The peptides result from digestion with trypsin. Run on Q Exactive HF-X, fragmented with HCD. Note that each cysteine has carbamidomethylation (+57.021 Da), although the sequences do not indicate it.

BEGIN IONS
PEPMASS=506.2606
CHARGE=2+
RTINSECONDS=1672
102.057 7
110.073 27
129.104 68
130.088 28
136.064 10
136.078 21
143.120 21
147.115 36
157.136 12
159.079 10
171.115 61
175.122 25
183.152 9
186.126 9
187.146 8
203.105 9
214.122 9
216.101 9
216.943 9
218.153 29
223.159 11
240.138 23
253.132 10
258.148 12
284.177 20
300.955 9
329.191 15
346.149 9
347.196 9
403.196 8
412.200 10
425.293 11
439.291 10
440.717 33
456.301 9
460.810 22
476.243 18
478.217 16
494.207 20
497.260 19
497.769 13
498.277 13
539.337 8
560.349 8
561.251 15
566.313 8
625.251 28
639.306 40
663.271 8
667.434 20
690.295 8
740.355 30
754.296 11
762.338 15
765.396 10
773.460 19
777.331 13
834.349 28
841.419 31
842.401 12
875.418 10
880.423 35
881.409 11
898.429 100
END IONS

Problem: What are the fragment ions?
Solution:
- 147.115: y1
- 218.153: y2
- 347.196: y3
- 476.243: y4
- 639.306: y5
- 740.355: y6
- 898.429: y8
- 171.115: b2
- 129.104: y1-H2O
- 130.088: y1-NH3
- 329.191: y3-H2O
- 412.200: y7-H2O++
- 880.423: y8-H2O
- 881.409: y8-NH3
- 440.717: y8-H2O++
- 143.120: a2
- 497.260: precursor-H2O++
- 102.057: E immonium
- 136.078: Y immonium

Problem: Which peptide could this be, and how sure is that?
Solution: {"IGTTYEEAK": 0.99}
Likely interfering peptide: IGSEMGM(ox)DR [z=2] - y1 175.122, b3 258.148, y4 494.207, y5 625.251, y6 754.296